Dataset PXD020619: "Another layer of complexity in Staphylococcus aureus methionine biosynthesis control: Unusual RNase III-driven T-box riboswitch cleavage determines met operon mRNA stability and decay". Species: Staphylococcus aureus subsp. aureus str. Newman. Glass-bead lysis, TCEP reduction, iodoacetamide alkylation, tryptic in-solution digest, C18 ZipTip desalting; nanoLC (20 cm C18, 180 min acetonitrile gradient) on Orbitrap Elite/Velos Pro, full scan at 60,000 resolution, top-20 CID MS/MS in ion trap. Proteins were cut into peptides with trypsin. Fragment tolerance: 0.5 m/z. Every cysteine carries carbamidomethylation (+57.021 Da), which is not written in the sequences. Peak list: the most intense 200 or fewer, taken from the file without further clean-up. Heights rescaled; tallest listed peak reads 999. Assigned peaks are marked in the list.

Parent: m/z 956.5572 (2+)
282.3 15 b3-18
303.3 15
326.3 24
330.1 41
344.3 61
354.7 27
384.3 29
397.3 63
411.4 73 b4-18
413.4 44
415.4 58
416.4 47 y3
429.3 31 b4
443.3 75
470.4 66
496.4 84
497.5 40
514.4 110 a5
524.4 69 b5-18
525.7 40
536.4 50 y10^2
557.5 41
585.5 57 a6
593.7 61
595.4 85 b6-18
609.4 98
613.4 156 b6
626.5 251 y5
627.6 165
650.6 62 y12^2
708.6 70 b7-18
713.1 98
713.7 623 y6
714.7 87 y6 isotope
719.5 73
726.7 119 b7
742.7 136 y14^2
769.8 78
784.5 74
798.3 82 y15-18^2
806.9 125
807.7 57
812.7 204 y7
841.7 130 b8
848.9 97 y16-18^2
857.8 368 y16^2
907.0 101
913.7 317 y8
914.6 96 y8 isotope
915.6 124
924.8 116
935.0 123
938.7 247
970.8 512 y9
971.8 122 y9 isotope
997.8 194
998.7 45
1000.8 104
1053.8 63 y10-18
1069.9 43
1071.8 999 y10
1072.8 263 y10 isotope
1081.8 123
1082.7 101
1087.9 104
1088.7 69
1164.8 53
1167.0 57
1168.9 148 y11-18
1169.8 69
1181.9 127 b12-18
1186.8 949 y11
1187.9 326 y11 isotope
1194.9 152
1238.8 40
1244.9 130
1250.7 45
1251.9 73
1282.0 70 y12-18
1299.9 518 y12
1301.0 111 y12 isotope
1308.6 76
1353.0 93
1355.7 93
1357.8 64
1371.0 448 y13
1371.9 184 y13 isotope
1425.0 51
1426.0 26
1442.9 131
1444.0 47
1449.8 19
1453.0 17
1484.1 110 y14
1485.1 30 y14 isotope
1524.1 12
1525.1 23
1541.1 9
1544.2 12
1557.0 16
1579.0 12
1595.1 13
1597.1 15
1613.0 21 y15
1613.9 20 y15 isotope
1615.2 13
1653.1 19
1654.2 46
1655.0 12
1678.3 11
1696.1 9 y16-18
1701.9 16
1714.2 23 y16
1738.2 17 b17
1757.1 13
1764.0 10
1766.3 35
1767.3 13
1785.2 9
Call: VVTELALDTGTVSPLLKR
Certainty: 99%
Modifications: none
Formula: C85H150N22O27
Monoisotopic mass: 1911.1041 Da
Bond coverage: 14 of 17
Organism: Staphylococcus aureus
Measured neutral mass: 1911.100 Da